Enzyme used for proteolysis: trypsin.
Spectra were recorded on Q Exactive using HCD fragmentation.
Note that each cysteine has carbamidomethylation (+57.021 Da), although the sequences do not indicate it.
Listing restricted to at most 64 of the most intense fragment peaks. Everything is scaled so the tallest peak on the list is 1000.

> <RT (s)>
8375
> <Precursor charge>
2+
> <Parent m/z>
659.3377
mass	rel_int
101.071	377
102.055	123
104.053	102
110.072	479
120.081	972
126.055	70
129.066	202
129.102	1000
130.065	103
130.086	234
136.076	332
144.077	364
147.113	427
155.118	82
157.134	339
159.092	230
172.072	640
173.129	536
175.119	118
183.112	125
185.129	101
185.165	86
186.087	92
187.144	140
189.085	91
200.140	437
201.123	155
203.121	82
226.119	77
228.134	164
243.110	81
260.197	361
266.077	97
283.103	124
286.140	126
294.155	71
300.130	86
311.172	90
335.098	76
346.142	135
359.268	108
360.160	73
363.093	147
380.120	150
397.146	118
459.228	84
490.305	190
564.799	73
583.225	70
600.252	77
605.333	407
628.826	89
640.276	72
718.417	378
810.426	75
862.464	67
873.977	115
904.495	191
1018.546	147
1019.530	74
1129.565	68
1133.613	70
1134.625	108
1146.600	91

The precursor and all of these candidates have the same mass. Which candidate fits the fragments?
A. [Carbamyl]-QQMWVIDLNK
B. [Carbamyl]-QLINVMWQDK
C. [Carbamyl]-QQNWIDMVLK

Answer: C

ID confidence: fairly confident, 85%
Marked peaks: immonium Q = 101.07 | immonium M = 104.05 | y1-H2O = 129.10 | y1-NH3 = 130.09 | a1 = 144.08 | y1 = 147.11 | immonium W = 159.09 | b1 = 172.07 | y2 = 260.20 | b2-NH3 = 283.10 | b2 = 300.13 | int(DMV) = 346.14 | y3 = 359.27 | int(IDM) = 360.16 | b3-NH3 = 397.15 | int(IDMV) = 459.23 | y4 = 490.31 | y9-H2O²⁺ = 564.80 | b4-NH3 = 583.23 | b4 = 600.25 | y5 = 605.33 | y6 = 718.42 | y7 = 904.50 | y8 = 1018.55 | y9-NH3 = 1129.57 | y9 = 1146.60